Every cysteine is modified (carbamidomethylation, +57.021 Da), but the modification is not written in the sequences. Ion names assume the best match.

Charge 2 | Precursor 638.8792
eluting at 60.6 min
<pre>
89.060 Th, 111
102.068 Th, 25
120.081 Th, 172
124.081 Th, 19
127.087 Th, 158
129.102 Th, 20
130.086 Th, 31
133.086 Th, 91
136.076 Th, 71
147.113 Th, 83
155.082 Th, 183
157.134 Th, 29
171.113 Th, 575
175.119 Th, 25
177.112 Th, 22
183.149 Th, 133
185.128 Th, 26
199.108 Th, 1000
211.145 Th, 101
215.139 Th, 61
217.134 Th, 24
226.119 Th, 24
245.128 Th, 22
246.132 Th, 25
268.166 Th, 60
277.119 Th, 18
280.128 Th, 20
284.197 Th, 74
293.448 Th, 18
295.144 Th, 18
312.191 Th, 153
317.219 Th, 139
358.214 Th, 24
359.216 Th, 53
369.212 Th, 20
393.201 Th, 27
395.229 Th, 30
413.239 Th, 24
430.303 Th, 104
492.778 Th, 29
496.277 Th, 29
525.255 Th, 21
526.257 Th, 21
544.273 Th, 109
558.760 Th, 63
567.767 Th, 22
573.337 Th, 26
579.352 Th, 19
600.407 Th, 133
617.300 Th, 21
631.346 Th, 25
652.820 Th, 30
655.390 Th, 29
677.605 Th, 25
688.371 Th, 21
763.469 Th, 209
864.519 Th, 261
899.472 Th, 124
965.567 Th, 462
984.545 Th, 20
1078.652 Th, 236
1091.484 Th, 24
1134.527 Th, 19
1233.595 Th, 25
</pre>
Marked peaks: 147.11 -> y1+, 317.22 -> y3+, 430.30 -> y4+, 600.41 -> y6+, 763.47 -> y7+, 864.52 -> y8+, 965.57 -> y9+, 1078.65 -> y10+, 199.11 -> b2+, 312.19 -> b3+, 413.24 -> b4+, 129.10 -> y1-H2O+, 130.09 -> y1-NH3+, 395.23 -> b4-H2O+, 496.28 -> b5-H2O+, 171.11 -> a2+, 284.20 -> a3+, 157.13 -> int AL-CO, 185.13 -> int AL, 215.14 -> int LT, 136.08 -> Imm-Y
Candidate sequences:
#1 (+26)-TALTTYGILGIK 0.85
Mods: an acetaldehyde adduct on the N-terminus | Theoretical neutral mass: 1275.7438 Da | Precursor error: +0.0 ppm | Taxon: Synechocystis sp. | Residues the ladder does not order: T1-A2, G7-I8, G10-I11

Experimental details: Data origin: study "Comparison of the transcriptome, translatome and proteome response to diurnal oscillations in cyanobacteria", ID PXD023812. Organism: Synechocystis sp. PCC 6803 substr. GT-I. Protease for the digest: trypsin. Instrument used: Q Exactive HF. Fragmentation used: HCD.